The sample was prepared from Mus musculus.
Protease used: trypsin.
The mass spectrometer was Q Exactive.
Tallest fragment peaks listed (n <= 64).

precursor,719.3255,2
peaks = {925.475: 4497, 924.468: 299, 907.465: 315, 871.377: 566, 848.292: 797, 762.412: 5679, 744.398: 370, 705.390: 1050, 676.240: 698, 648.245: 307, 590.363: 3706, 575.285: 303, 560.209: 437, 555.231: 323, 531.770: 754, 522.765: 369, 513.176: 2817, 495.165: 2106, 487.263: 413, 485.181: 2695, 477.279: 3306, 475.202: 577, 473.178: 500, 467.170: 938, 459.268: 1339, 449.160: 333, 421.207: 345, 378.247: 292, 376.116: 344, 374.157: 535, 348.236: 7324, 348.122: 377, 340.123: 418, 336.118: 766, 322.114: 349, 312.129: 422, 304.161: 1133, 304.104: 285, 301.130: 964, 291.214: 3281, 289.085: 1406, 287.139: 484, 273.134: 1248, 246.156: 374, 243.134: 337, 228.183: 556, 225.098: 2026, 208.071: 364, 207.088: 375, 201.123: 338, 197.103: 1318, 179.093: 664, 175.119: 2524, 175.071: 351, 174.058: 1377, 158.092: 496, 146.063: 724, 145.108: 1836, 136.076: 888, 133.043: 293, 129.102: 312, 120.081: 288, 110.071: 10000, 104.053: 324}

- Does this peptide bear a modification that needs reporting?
  Yes. Modification(s): acetylation on the N-terminus and an iTRAQ 4-plex tag on K11.

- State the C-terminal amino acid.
  K, that is, lysine.

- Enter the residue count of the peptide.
  The peptide is 11 residues long.

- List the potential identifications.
  1. (ac)-MDSHYGDIEGK(itraq4): 99%

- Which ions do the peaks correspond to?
  291.21,y(1)
348.24,y(2)
477.28,y(3)
590.36,y(4)
705.39,y(5)
762.41,y(6)
925.48,y(7)
531.77,y(8) 2+
575.29,y(9) 2+
174.06,b(1)
289.09,b(2)
376.12,b(3)
513.18,b(4)
676.24,b(5)
848.29,b(7)
459.27,y(3)-H2O
744.40,y(6)-H2O
907.47,y(7)-H2O
522.77,y(8)-H2O 2+
495.17,b(4)-H2O
146.06,a(1)
348.12,a(3)
485.18,a(4)
648.25,a(5)
197.10,internal-SH-CO
207.09,internal-SH-H2O
225.10,internal-SH
243.13,internal-IE
273.13,internal-HY-CO
301.13,internal-HY
322.11,internal-DSH-H2O
336.12,internal-YGD
340.12,internal-DSH
473.18,internal-HYGD
104.05,imm M
110.07,imm H
136.08,imm Y
145.11,intact tag

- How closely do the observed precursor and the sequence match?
  The m/z should be 719.3255 in theory, so the error is 0.0 ppm.